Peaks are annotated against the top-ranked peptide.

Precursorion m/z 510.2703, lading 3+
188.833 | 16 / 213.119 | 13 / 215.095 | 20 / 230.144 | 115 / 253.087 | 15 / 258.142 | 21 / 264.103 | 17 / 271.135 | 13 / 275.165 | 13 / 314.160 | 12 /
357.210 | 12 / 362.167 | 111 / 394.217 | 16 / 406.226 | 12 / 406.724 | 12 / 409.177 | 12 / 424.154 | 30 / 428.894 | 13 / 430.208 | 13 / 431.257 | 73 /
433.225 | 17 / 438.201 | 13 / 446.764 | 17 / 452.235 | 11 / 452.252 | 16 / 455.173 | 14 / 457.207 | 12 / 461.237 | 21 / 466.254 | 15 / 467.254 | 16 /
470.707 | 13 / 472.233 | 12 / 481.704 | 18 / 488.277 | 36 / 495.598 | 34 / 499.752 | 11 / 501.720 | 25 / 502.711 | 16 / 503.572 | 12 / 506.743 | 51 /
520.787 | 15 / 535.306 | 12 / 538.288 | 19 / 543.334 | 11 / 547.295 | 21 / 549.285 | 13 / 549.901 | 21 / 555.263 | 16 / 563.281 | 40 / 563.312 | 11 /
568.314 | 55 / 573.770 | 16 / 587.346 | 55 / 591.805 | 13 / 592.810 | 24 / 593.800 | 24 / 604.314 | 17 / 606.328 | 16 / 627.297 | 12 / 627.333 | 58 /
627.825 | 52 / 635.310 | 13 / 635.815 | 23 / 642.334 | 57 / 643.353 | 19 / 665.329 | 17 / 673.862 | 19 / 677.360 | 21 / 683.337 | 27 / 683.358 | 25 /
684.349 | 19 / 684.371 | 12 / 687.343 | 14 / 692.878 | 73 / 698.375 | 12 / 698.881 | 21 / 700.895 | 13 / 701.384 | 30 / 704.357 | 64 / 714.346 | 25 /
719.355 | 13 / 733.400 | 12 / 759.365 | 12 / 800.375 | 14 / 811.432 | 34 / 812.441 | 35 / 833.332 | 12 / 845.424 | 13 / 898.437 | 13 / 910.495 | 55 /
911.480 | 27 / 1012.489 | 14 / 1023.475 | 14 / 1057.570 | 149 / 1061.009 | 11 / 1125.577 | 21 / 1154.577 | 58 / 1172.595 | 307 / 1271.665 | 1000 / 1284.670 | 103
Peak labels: 431.257 -> y4, 568.314 -> y5, 683.337 -> y6, 811.432 -> y7, 406.226 -> y7^2, 910.495 -> y8, 1057.570 -> y9, 1172.595 -> y10, 1271.665 -> y11, 692.878 -> y12^2, 258.142 -> b2, 357.210 -> b3, 472.233 -> b4, 635.310 -> b11^2, 665.329 -> y6-H2O, 1154.577 -> y10-H2O, 627.333 -> y11-H2O^2, 627.825 -> y11-NH3^2, 684.371 -> y12-NH3^2, 230.144 -> a2, 362.167 -> internal-VDF, 424.154 -> internal-DHGN, 461.237 -> internal-VDFV, 406.724 -> y7^2 isotope, 812.441 -> y7 isotope
Peptide: (+57.02)-SIVDFVKDHGNIK
Conf.: fairly high, 85%
Modifications: carbamidomethylation on the N-terminus; Formula: C68H109N19O21; Calculated mass: 1527.8045 Da; Precursor error: -10.1 ppm; Intensity explained: 61%; Bond coverage: 10 of 12; Order not fixed by the main ion series: G10-N11, I12-K13

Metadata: Protease used: trypsin.